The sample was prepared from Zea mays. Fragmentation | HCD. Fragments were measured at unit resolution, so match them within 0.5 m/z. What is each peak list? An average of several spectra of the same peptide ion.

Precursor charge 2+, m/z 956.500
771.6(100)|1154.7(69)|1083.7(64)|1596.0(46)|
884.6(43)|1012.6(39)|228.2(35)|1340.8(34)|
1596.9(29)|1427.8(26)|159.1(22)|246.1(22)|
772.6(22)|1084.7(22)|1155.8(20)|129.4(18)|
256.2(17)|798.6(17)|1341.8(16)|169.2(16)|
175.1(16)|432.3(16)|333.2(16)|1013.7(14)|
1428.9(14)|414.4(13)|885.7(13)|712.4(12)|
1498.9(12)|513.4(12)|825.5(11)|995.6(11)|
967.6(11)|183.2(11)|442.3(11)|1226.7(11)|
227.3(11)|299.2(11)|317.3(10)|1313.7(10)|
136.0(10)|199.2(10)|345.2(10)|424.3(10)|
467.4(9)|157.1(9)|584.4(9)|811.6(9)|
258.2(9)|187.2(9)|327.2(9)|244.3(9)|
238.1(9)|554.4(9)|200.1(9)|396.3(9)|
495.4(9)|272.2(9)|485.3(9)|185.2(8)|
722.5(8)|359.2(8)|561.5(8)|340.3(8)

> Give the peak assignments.
ion	m/z
b2-H2O	157.1
imm W	159.1
b2 or y1	175.1
b3-H2O	228.2
b3	246.1
y2-H2O	258.2
b4-H2O	299.2
b4	317.3
y3	333.2
b5-H2O	396.3
b5	414.4
y4	432.3
b6-H2O	467.4
b6	485.3
b7-H2O	554.4
y5	561.5
y7	771.6
y7 isotope	772.6
y15++	798.6
y8	884.6
y8 isotope	885.7
y9-NH3	995.6
y9	1012.6
y9 isotope	1013.7
y10	1083.7
y10 isotope	1084.7
y11	1154.7
y11 isotope	1155.8
y12	1340.8
y12 isotope	1341.8
y13	1427.8
y13 isotope	1428.9
y14	1498.9
y15	1596.0
y15 isotope	1596.9

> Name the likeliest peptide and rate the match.
SSAAPASWAAQLPLEVGTR
Assignment confidence: 99%

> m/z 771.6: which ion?
m/z 771.6, ion y7, the last 7 residues (PLEVGTR), charge 1+.

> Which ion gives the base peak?
The ion y7 accounts for m/z 771.6: the last 7 residues (PLEVGTR), charge 1+.

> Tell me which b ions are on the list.
b3, b4, b5 and b6.

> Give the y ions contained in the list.
y3, y4, y5, y7, y8, y9, y10, y11, y12, y13, y14 and y15.